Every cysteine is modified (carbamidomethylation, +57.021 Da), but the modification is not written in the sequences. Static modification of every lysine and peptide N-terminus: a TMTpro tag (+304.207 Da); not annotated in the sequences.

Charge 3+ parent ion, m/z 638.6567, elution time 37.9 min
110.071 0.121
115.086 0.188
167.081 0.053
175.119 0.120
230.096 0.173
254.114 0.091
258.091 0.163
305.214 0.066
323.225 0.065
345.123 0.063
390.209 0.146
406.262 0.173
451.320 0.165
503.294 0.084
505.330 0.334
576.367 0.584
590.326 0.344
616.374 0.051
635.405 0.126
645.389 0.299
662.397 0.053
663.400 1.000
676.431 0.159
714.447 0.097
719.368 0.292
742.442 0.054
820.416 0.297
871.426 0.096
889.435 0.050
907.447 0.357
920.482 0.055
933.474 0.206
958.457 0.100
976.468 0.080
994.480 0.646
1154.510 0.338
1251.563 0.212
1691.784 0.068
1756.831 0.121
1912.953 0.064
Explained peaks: y1 +R 175.119 | y3 +SQ 390.209 | y4 +L 503.294 | y5 +S 590.326 | y6 +E 719.368 | y7 +T 820.416 | y8 +S 907.447 | y9 +S 994.480 | y10 +C 1154.510 | y11 +P 1251.563 | b1 +T 406.262 | b2 +V 505.330 | b3 +A 576.367 | b4 +S 663.400 | b6 +PC 920.482 | y8-H2O 889.435 | y9-H2O 976.468 | b4-H2O 645.389 | b5-H2O 742.442 | a4 635.405 | int PC-CO 230.096 | int PC 258.091 | int SPC 345.123 | whole tag 305.214
Assignment: TVASPCSSTESLSQR
Confidence: 0.99
Mods: only the fixed ones; Chemical formula: C71[13C]7H133N21[15N]2O30S; Theoretical neutral mass: 1912.9485 Da; Error: -0.1 ppm; Intensity explained: 78%; Bond coverage: 13 of 14; Source protein: Zinc finger and BTB domain-containing protein 18 (Zbtb18, Q9JKY3)

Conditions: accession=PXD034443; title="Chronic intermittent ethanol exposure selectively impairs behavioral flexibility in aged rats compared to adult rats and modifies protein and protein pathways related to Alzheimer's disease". organism=Rattus norvegicus. Experimental condition: material: hippocampus; time: young adult (8 weeks old at start); tmt mix: ethanol gavage and water gavage rats; fraction: 19. Protein digestion was performed with trypsin. What were the spectra measured on? Q Exactive HF.